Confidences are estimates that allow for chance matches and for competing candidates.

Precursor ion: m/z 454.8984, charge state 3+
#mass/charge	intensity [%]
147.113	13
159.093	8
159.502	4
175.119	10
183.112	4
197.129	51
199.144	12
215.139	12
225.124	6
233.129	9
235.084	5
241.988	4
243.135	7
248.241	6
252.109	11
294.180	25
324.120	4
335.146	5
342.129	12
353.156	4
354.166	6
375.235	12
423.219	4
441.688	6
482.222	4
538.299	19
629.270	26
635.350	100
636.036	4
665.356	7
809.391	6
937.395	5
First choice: NHTFEVPYLSR
Posterior probability: 0.99
Next best: none close
Chemical formula: C62H91N17O18
Theoretical neutral mass: 1361.6728 Da
Share of listed intensity explained: 59%
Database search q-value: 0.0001
Explained peaks:
175.119: y1
197.129: int. VP
235.084: b2-NH3
252.109: b2
335.146: b3-H2O
353.156: b3
375.235: y3
538.299: y4
629.270: b5
635.350: y5

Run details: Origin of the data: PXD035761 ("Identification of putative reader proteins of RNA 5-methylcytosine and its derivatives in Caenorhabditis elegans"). Species of origin: Caenorhabditis elegans. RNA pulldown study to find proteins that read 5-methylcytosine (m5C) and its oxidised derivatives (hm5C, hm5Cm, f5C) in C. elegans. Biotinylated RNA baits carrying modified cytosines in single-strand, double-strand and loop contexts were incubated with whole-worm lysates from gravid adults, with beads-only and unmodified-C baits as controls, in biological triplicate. Sample conditions: material: whole worm lysate, RNA bait pulldown; time: gravid adult; medium: NGM plates with E. coli HB101. Proteins were subjected to digestion with trypsin. Analysis was carried out on Q Exactive. Note that fragments of known charge are reported as if singly charged.